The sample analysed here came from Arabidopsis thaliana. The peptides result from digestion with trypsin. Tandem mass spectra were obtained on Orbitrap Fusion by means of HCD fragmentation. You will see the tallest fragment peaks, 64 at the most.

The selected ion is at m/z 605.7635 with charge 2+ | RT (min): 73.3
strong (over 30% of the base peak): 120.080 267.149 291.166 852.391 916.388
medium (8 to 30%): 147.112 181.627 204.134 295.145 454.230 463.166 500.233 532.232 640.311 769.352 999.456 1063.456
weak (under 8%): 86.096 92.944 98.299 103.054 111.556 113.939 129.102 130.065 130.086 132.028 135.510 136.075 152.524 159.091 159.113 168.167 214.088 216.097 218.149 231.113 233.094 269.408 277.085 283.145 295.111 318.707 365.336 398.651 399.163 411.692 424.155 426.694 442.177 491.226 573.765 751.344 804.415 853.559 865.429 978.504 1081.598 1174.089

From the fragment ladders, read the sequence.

The neutral mass calculated from the precursor m/z 605.7635 and charge 2+ is 1209.512 Da.

y ions in order from the C-terminus, measured from water plus a proton (19.018):
y1 147.112: +128.094 = K
y2 204.134: +57.022 = G
y3 291.166: +87.032 = S
y4 454.230: +163.064 = Y
y5 640.311: +186.081 = W
y6 769.352: +129.041 = E
y7 916.388: +147.036 = M(+15.99)
y8 1063.456: +147.068 = F
The whole peptide (MH+) lies 147.06 above the last y ion, matching F

b fragments, read from the N-terminus, starting with one proton (1.007):
b2 295.145: +294.138 = perhaps F + F
b3 442.177: +147.032 = M(+15.99)

For the matched peptide, FFM[Oxidation]EWYSGK, the calculated mass is 1209.516 Da.

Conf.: 0.99
Annotation:
147.112 y1
204.134 y2
291.166 y3
454.230 y4
640.311 y5
769.352 y6
916.388 y7
1063.456 y8
532.232 y8 2+
295.145 b2
442.177 b3
129.102 y1-H2O
130.086 y1-NH3
751.344 y6-H2O
852.391 y7-CH4SO
999.456 y8-CH4SO
500.233 y8-CH4SO 2+
267.149 a2
573.765 p-CH4SO 2+
277.085 int M[Oxidation]E
295.111 int FM[Oxidation]
424.155 int FM[Oxidation]E
463.166 int M[Oxidation]EW
120.080 imm. F
136.075 imm. Y
159.091 imm. W